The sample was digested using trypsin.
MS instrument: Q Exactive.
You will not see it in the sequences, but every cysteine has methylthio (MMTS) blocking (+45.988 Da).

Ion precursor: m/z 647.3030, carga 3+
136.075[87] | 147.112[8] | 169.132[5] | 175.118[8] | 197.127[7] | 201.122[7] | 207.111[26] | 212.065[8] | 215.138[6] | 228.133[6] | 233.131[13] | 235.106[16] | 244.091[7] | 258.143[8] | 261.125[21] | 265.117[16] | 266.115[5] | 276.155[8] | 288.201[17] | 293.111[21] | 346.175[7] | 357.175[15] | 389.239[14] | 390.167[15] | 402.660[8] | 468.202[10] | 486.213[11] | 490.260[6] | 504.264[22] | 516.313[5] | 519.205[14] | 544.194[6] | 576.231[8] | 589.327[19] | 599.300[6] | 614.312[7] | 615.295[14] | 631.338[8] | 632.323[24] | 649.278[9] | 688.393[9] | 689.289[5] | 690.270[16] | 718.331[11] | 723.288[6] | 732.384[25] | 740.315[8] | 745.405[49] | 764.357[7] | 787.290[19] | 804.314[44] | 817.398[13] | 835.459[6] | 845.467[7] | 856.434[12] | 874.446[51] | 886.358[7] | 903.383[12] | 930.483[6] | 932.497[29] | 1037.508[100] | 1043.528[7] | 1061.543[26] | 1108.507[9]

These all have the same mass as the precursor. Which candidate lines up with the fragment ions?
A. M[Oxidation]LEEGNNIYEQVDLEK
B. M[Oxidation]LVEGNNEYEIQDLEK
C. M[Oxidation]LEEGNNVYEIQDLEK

Answer: C, M[Oxidation]LEEGNNVYEIQDLEK. b and y ions matched: 10 for A, 10 for B and 15 for C.

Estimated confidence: firm, 99%
Fragment matches:
136.08 immonium Y
147.11 y1
197.13 b2-CH4SO
233.13 a2
244.09 internal QD
258.14 y2-H2O
261.13 b2
265.12 internal YE-CO
276.16 y2
293.11 internal YE
357.18 internal IQD
389.24 y3
390.17 b3
486.21 internal EIQD
504.26 y4
519.21 b4
576.23 b5
614.31 y5-H2O
615.30 y5-NH3
632.32 y5
690.27 b6
740.32 b7-CH4SO
745.41 y6
787.29 b7-NH3
804.31 b7
856.43 y7-H2O
874.45 y7
886.36 b8-NH3
903.38 b8
1037.51 y8